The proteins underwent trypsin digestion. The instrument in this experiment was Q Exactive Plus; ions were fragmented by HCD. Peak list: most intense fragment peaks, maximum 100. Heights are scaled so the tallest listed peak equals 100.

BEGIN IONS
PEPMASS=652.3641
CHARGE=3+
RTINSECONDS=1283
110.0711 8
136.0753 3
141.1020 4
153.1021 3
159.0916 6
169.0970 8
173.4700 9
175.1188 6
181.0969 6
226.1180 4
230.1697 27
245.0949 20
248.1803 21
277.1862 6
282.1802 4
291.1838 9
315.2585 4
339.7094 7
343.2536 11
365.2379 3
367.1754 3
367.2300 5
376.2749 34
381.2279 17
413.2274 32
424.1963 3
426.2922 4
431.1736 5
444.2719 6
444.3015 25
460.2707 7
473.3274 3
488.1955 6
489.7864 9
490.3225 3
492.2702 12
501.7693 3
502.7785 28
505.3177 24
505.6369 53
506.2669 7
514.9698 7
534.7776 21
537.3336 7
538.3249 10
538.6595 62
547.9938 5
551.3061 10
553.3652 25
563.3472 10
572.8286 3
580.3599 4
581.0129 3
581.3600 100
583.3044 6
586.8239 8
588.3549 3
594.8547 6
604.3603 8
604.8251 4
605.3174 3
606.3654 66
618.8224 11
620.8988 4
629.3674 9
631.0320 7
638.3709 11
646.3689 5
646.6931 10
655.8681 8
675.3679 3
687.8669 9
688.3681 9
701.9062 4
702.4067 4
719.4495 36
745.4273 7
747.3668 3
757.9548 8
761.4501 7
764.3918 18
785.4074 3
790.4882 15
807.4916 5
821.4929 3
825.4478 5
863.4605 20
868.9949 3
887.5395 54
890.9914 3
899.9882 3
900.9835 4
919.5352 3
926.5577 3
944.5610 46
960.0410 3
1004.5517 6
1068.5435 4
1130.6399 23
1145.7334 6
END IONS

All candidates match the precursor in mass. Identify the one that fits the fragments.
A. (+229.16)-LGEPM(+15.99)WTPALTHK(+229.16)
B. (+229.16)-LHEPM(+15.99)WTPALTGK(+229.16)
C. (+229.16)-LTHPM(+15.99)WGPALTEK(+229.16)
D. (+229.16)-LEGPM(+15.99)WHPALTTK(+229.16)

The answer is C.

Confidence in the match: almost certain
Peak identities: Imm-H at 110.0711 | int PA-CO at 141.1020 | Imm-W at 159.0916 | int PA at 169.0970 | int GPA at 226.1180 | tag ion at 230.1697 | int PM(+15.99) at 245.0949 | b3-H2O++ at 282.1802 | b3++ at 291.1838 | a1 at 315.2585 | b4++ at 339.7094 | b1 at 343.2536 | y1 at 376.2749 | b5++ at 413.2274 | b2-H2O at 426.2922 | int PM(+15.99)W at 431.1736 | y6++ at 444.2719 | b2 at 444.3015 | int PM(+15.99)WG at 488.1955 | y2 at 505.3177 | b6++ at 506.2669 | b7++ at 534.7776 | a3 at 553.3652 | b3-H2O at 563.3472 | b3 at 581.3600 | b8++ at 583.3044 | y3-H2O at 588.3549 | y3 at 606.3654 | b9++ at 618.8224 | parent-CH4SO+++ at 631.0320 | parent-NH3+++ at 646.6931 | y10-CH4SO++ at 655.8681 | b10++ at 675.3679 | y10++ at 687.8669 | y10++ isotope at 688.3681 | y4 at 719.4495 | b5-CH4SO at 761.4501 | y5 at 790.4882 | b5 at 825.4478 | y6 at 887.5395 | y7-H2O at 926.5577 | y7 at 944.5610 | b7-CH4SO at 1004.5517 | b7 at 1068.5435 | y8 at 1130.6399